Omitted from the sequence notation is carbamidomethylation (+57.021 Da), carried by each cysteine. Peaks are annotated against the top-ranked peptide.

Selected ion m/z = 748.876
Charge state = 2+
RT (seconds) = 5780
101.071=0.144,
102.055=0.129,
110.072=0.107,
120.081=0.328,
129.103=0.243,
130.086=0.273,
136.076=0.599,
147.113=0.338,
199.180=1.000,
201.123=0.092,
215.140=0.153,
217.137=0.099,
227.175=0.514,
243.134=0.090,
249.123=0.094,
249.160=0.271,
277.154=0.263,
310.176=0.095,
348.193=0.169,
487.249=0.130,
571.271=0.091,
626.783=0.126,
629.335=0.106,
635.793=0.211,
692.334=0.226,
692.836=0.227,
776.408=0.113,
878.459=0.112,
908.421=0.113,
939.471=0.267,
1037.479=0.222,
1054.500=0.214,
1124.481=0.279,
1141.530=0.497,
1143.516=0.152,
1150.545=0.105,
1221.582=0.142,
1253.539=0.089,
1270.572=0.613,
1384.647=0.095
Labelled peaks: 147.113 y1+ +K, 310.176 y2+ +Y, 629.335 y4+ +RY, 776.408 y5+ +F, 939.471 y6+ +Y, 1054.500 y7+ +D, 1141.530 y8+ +S, 571.271 y8++, 1270.572 y9+ +E, 635.793 y9++, 692.334 y10++ +L, 227.175 b2+ +LL, 129.103 y1-H2O+, 130.086 y1-NH3+, 1037.479 y7-NH3+, 1253.539 y9-NH3+, 626.783 y9-H2O++, 199.180 a2+, 215.140 int LE-CO, 243.134 int LE, 102.055 immonium E, 120.081 immonium F, 136.076 immonium Y, 692.836 y10++ isotope
Best hit: LLESDYFRYYK, 99%
Elemental formula: C72H101N15O20 | Bond coverage: 9 of 10 | From protein: ERO1-like protein alpha (ERO1A, Q96HE7) | Position in protein: 68-78 | Protein's organism: Homo sapiens | Observed mass: 1495.737 Da

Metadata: The sample derives from Homo sapiens. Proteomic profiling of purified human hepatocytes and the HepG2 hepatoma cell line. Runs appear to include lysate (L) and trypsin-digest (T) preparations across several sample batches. The sample: method: Q Exactive, LC-MS/MS. Digest: trypsin. Fragmented by HCD.